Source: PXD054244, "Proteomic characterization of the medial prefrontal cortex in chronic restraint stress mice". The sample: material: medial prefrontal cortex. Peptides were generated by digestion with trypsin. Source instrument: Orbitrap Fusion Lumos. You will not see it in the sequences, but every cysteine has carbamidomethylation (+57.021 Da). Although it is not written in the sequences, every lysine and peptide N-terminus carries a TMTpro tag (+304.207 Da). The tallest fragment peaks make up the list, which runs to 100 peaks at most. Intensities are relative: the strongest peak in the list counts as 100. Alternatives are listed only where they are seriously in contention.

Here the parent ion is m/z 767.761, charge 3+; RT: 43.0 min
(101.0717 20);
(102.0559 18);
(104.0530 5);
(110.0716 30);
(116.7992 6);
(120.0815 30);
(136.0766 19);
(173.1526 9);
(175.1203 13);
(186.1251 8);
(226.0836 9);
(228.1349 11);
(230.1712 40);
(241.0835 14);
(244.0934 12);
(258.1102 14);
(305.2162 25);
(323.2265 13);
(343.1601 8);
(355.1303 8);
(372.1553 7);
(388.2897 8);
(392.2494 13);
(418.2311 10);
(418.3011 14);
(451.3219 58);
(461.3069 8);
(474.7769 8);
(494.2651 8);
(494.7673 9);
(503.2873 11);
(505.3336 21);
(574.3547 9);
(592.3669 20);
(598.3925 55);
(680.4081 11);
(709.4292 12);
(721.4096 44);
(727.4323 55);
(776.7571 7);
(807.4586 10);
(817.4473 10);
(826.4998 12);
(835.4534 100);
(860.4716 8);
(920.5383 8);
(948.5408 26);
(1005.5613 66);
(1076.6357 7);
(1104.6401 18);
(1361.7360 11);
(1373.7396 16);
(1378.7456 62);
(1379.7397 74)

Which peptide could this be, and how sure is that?
SLSENLGVQENVEFK, 99%

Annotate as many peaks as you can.
101.0717 -> Imm-Q; 102.0559 -> Imm-E; 120.0815 -> Imm-F; 226.0836 -> EN-H2O internal; 228.1349 -> NL internal; 244.0934 -> EN internal; 258.1102 -> QE internal; 305.2162 -> tag ion; 372.1553 -> QEN internal; 392.2494 -> b1; 451.3219 -> y1; 505.3336 -> b2; 574.3547 -> b3-H2O; 592.3669 -> b3; 598.3925 -> y2; 709.4292 -> y3-H2O; 721.4096 -> b4; 727.4323 -> y3; 807.4586 -> a5; 817.4473 -> b5-H2O; 826.4998 -> y4; 835.4534 -> b5; 920.5383 -> a6; 948.5408 -> b6; 1005.5613 -> b7; 1361.7360 -> b10

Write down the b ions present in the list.
b1, b2, b3, b4, b5, b6, b7 and b10.

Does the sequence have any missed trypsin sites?
None present.